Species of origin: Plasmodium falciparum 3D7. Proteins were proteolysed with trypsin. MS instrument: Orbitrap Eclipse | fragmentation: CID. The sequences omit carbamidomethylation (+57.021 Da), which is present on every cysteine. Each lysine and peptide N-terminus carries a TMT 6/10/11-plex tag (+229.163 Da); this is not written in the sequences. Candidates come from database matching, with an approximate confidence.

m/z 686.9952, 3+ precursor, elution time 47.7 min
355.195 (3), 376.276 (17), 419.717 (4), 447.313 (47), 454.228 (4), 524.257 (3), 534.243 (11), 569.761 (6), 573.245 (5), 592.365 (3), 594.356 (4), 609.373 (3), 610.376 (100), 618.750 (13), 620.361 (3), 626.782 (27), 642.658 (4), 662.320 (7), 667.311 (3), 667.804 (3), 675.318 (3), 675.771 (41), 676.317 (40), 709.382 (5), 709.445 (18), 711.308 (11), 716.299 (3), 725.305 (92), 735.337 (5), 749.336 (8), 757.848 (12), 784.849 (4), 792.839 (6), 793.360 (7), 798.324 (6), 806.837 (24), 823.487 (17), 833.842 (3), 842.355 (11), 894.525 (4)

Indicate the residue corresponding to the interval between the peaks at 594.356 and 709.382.
Measured gap 115.026 versus residue mass 115.027: a match to aspartate (D).

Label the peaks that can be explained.
y3 610.38
b10++ 725.31
y2 447.31
b9++ 675.77
b10-H3PO4++ 676.32
b9-H3PO4++ 626.78
b11++ 806.84
y4 709.45
y1 376.28
y5 823.49
b8++ 618.75
b11-H3PO4++ 757.85
b7-H3PO4++ 534.24
b12++ 842.36
b12-H3PO4++ 793.36
y11-H2O++ 792.84
b11-NH3++ 798.32
b8-H3PO4++ 569.76
b4 709.38
b5++ 419.72
b3 594.36
y6 894.53
b6-H3PO4++ 454.23
b4++ 355.20
b10-H2O++ 716.30
b12-NH3++ 833.84
y3-H2O 592.37

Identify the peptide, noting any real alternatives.
VQHDES[Phospho]CANVYAK (confident)